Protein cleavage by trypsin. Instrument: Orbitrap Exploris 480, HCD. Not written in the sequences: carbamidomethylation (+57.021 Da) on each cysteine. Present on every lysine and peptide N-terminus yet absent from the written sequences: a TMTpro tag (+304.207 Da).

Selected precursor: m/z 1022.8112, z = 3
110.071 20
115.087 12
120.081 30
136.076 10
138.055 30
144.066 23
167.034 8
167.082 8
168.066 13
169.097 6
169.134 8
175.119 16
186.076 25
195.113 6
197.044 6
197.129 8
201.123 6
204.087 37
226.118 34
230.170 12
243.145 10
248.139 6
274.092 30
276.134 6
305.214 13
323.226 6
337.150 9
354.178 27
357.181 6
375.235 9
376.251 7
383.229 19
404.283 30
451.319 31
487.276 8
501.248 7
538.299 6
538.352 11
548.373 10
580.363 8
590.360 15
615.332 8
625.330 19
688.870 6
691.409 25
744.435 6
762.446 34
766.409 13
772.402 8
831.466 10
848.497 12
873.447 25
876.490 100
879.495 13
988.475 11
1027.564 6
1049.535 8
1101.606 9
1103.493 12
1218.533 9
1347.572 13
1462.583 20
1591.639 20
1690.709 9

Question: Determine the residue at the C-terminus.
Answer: Arginine [R].

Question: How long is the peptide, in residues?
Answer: 23 residues.

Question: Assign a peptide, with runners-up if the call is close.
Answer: VWTANPQQFVEDEDDDTFSYTVR, confident

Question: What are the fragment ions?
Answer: 120.081 -> F immonium; 136.076 -> Y immonium; 175.119 -> y_1; 201.123 -> int TV; 226.118 -> int PQ; 248.139 -> int QF-CO; 276.134 -> int QF; 305.214 -> cleaved tag; 354.178 -> int PQQ; 375.235 -> y_3; 404.283 -> b_1; 501.248 -> int PQQF; 538.299 -> y_4; 590.360 -> b_2; 625.330 -> y_5; 691.409 -> b_3; 744.435 -> b_4-H2O; 762.446 -> b_4; 772.402 -> y_6; 848.497 -> a_5; 873.447 -> y_7; 876.490 -> b_5; 988.475 -> y_8; 1101.606 -> b_7; 1103.493 -> y_9; 1218.533 -> y_10; 1347.572 -> y_11; 1591.639 -> y_13; 1690.709 -> y_14

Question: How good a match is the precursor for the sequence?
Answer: The deviation from the calculated m/z of 1022.8144 is -3.2 ppm.

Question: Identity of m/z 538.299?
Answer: m/z 538.299 is due to y_4, that is, the last 4 residues (YTVR), charge 1+.

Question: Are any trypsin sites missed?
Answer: Zero.

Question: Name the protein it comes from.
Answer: Importin-9 (IPO9, Q96P70), residues 377 to 399.